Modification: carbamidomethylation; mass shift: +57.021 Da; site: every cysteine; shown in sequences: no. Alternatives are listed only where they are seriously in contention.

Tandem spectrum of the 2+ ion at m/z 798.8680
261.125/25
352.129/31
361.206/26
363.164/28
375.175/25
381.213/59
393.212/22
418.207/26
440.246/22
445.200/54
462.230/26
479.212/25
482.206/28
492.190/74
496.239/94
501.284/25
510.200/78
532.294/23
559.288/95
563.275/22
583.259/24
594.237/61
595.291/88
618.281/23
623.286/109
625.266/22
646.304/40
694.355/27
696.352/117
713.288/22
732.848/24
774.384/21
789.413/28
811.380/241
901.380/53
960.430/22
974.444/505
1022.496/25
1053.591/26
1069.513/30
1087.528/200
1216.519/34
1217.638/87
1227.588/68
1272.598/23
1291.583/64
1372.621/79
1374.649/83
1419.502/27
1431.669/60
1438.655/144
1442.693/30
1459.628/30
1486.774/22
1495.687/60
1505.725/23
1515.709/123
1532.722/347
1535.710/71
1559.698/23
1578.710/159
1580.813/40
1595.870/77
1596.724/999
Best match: TGFGM(ox)IYDSLDYAK (firm)
Mods: oxidation on M5
Formula: C72H105N15O24S
Theoretical neutral mass: 1595.7178 Da
Bonds covered: 10 of 13
Source protein: Small ribosomal subunit protein eS24 (Rps24, P62849)
Position in protein: 70-83
Taxon: Mus musculus
Neutral mass: 1595.721 Da
Ions assigned: prec at 1596.724; y8 at 974.444; y7 at 811.380; y9 at 1087.528; y12 at 1438.655; y6 at 696.352; b6 at 623.286; b6-64 at 559.288; y4 at 496.239; a6 at 595.291; y12-64 at 1374.649; b5 at 510.200; b5-18 at 492.190; y11-64 at 1227.588; y11 at 1291.583; y13-64 at 1431.669; y13 at 1495.687; y3 at 381.213; b8 at 901.380; b11 at 1216.519; y9-18 at 1069.513; a5 at 482.206; b4 at 363.164; y4-17 at 479.212

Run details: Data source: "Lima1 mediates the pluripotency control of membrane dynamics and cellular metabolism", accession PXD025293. Source species: Mus musculus. Sample details: treatment: proximity-dependent biotinylation of Lima1 interactors; extract: anti-biotin antibody enrichment of biotinylated peptides. The protein sample was treated with trypsin for digestion. Measured on timsTOF Pro. The peak lists were processed by MaxQuant, which moves fragments of known charge to their 1+ m/z.